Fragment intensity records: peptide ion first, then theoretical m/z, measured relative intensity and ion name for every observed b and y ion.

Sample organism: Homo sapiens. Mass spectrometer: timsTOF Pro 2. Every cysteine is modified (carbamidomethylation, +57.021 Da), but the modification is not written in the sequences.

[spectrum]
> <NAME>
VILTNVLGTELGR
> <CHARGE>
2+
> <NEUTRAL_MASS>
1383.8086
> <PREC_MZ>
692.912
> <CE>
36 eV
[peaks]
326.244 [108] "b3+"
345.224 [860] "y3+"
474.267 [452] "y4+"
541.334 [602] "b5+"
575.315 [355] "y5+"
632.336 [1000] "y6+"
640.403 [591] "b6+"
745.420 [979] "y7+"
753.487 [387] "b7+"
844.489 [688] "y8+"
958.532 [634] "y9+"
1059.579 [677] "y10+"
1172.663 [516] "y11+"

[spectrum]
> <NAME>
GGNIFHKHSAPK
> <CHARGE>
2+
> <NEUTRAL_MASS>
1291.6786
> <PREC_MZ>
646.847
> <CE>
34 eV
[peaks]
229.093 [1000] "b3+"
244.166 [481] "y2+"
402.235 [596] "y4+"
489.246 [212] "b5+"
539.294 [654] "y5+"
626.305 [981] "b6+"
667.389 [577] "y6+"
754.399 [731] "b7+"
804.448 [539] "y7+"
951.516 [789] "y8+"
978.490 [212] "b9+"
1049.528 [212] "b10+"

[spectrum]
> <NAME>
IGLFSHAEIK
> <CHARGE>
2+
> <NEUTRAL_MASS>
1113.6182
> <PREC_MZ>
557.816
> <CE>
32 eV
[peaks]
284.197 [1000] "b3+"
460.277 [671] "y4+"
597.336 [763] "y5+"
684.367 [276] "y6+"
831.436 [816] "y7+"
855.436 [303] "b8+"
944.520 [145] "y8+"
1001.541 [408] "y9+"

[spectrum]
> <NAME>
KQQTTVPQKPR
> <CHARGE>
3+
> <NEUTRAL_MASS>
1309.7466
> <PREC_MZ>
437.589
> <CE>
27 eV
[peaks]
272.172 [113] "y2+"
313.193 [125] "y5++"
385.219 [145] "b3+"
400.267 [332] "y3+"
486.267 [79] "b4+"
520.298 [65] "b9++"
528.325 [561] "y4+"
568.825 [113] "b10++"
587.315 [156] "b5+"
625.378 [1000] "y5+"
686.383 [207] "b6+"
724.446 [113] "y6+"
783.436 [108] "b7+"
825.494 [88] "y7+"
926.542 [235] "y8+"

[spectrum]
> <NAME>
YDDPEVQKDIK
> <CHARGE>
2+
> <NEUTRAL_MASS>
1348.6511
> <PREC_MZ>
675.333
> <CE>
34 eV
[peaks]
260.197 [1000] "y2+"
375.224 [452] "y3+"
394.124 [177] "b3+"
491.177 [597] "b4+"
503.319 [194] "y4+"
620.220 [452] "b5+"
631.377 [709] "y5+"
719.288 [726] "b6+"
730.446 [758] "y6+"
847.347 [177] "b7+"
859.488 [726] "y7+"
956.541 [919] "y8+"
1071.568 [645] "y9+"
1090.469 [161] "b9+"
1186.595 [210] "y10+"
1203.553 [403] "b10+"

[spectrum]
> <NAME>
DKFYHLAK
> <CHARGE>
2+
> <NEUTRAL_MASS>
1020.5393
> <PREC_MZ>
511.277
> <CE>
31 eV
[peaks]
218.150 [135] "y2+"
244.129 [676] "b2+"
331.234 [905] "y3+"
391.198 [676] "b3+"
468.293 [892] "y4+"
631.356 [338] "y5+"
691.320 [162] "b5+"
778.425 [1000] "y6+"
804.404 [284] "b6+"

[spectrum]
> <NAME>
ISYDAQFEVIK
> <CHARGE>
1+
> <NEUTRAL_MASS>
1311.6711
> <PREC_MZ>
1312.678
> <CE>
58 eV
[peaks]
488.308 [982] "y4+"
550.251 [1000] "b5+"
635.376 [351] "y5+"
678.309 [965] "b6+"
763.435 [684] "y6+"
834.472 [579] "y7+"
949.499 [193] "y8+"
1199.594 [404] "y10+"

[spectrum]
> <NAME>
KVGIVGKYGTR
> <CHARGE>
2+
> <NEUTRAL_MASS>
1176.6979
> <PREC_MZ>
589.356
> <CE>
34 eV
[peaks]
285.192 [735] "b3+"
398.276 [691] "b4+"
624.346 [1000] "y5+"
681.368 [471] "y6+"
780.436 [485] "y7+"
893.520 [294] "y8+"
950.542 [1000] "y9+"

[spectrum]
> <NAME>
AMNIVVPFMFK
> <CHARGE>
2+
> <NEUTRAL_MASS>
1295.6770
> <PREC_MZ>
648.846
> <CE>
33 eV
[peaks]
317.128 [651] "b3+"
425.222 [1000] "y3+"
529.280 [167] "b5+"
669.343 [379] "y5+"
867.480 [712] "y7+"
1094.607 [167] "y9+"

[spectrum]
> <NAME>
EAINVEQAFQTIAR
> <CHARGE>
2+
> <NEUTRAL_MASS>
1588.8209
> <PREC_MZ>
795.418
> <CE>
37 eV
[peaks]
246.156 [141] "y2+"
314.171 [166] "b3+"
359.240 [226] "y3+"
428.214 [245] "b4+"
460.288 [301] "y4+"
527.282 [477] "b5+"
588.346 [379] "y5+"
656.325 [110] "b6+"
735.415 [1000] "y6+"
784.384 [72] "b7+"
806.452 [451] "y7+"
855.421 [100] "b8+"
934.510 [730] "y8+"
1063.553 [947] "y9+"
1130.548 [188] "b10+"
1162.621 [398] "y10+"
1276.664 [301] "y11+"
1344.679 [31] "b12+"
1389.749 [132] "y12+"

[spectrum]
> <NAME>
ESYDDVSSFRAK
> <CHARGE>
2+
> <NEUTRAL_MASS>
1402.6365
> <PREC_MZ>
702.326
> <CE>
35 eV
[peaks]
374.251 [381] "y3+"
495.172 [194] "b4+"
521.319 [75] "y4+"
608.352 [306] "y5+"
610.199 [137] "b5+"
695.383 [1000] "y6+"
709.268 [150] "b6+"
794.452 [413] "y7+"
909.479 [200] "y8+"
1024.506 [231] "y9+"
1186.501 [75] "b10+"
1187.569 [88] "y10+"
1274.601 [162] "y11+"

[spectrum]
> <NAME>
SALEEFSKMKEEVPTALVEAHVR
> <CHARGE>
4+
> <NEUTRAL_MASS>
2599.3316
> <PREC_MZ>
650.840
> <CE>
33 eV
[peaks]
274.187 [438] "y2+"
401.203 [623] "b4+"
447.761 [1000] "y8++"
482.283 [570] "y4+"
512.244 [96] "b9++"
530.246 [579] "b5+"
546.812 [342] "y10++"
576.292 [307] "b10++"
596.346 [509] "y11++"
611.326 [491] "y5+"
640.813 [544] "b11++"
705.334 [88] "b12++"
710.394 [684] "y6+"
754.869 [202] "b13++"
764.346 [246] "b7+"
823.478 [333] "y7+"
889.438 [211] "b16++"
894.516 [96] "y8+"
945.979 [386] "b17++"
995.563 [447] "y9+"
1092.616 [96] "y10+"
1221.639 [96] "y21++"